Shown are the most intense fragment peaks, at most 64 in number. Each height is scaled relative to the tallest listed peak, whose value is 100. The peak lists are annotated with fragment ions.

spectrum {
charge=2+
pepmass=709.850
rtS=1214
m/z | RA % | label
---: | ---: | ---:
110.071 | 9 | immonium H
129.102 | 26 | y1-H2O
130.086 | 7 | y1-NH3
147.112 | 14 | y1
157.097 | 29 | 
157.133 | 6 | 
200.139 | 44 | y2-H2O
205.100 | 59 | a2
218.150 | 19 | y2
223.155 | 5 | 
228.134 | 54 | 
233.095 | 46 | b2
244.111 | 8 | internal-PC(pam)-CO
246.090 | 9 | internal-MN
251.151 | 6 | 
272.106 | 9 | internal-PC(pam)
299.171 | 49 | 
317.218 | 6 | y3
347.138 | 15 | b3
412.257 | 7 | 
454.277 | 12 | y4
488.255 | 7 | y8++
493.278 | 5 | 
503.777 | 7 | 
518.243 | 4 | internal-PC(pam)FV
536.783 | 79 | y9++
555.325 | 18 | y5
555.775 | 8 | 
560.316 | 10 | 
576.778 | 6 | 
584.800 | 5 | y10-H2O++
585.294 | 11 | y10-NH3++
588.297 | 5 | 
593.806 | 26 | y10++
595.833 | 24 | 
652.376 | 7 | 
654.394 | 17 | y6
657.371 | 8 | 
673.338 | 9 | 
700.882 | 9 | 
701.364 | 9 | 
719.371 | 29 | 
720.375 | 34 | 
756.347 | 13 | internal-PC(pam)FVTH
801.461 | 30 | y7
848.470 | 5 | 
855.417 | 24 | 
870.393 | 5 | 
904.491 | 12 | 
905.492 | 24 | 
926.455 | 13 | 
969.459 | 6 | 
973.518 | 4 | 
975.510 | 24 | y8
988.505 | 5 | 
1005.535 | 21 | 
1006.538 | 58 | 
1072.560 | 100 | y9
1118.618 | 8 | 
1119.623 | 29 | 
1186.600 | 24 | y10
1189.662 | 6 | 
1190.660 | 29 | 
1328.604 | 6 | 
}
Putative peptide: TMNPC(pam)FVTHVAK, highly likely
Matched intensity: 53%; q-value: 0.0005; Species: Akkermansia muciniphila; Measured neutral mass: 1417.685 Da; Order taken from the database: T1-M2

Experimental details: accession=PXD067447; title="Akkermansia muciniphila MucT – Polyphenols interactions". Organism(s): Akkermansia muciniphila ATCC BAA-835. Experimental condition: strain: MucT (ATCC BAA-835); material: cells; medium: basal medium; treatment: vehicle control; time: 21 h. The peptides result from digestion with trypsin. MS instrument: Orbitrap Exploris 480 | fragmentation: HCD.